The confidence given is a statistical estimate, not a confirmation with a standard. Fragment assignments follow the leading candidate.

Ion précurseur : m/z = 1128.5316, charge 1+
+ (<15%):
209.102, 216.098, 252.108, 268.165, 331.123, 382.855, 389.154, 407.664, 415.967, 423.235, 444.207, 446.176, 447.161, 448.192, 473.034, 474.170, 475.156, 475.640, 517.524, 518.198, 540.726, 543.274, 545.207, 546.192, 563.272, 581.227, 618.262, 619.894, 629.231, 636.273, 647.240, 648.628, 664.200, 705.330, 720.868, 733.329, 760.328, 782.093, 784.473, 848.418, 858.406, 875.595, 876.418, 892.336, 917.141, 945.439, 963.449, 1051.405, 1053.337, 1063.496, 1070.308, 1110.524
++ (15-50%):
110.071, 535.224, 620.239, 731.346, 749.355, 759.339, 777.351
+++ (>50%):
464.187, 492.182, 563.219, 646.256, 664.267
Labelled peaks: 110.071 H immonium, 209.102 int(HA), 252.108 int(NH), 423.235 int(HATL), 464.187 a4, 492.182 b4, 535.224 a5, 545.207 b5-H2O, 546.192 b5-NH3, 563.219 b5, 636.273 a6, 646.256 b6-H2O, 647.240 b6-NH3, 664.267 b6, 749.355 a7, 759.339 b7-H2O, 760.328 b7-NH3, 777.351 b7, 858.406 b8-H2O, 876.418 b8, 945.439 b9-H2O, 963.449 b9, 1110.524 prec-H2O
Suggested sequence: [Gln->pyro-Glu]-QENHATLVSF (very strong)
Modifications: cyclisation to pyroglutamate on the N-terminus | Chemical formula: C50H73N13O17 | Precursor mass error: -0.4 ppm | Cleavages seen: 6 of 9 | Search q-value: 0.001 | Protein match: Protein SHQ1 homolog (SHQ1, Q6PI26) | Order taken from the database: Q1-H4

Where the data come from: The sample derives from Homo sapiens. Conditions of this sample: strain: C8166; material: T cell line cells; treatment: HIV-1 IIIB infection; extract: HLA class I-bound peptides (W6/32 immunoprecipitation). Was there a digestion step? No, the peptides were measured without protease treatment. Data acquired on Orbitrap Fusion Lumos.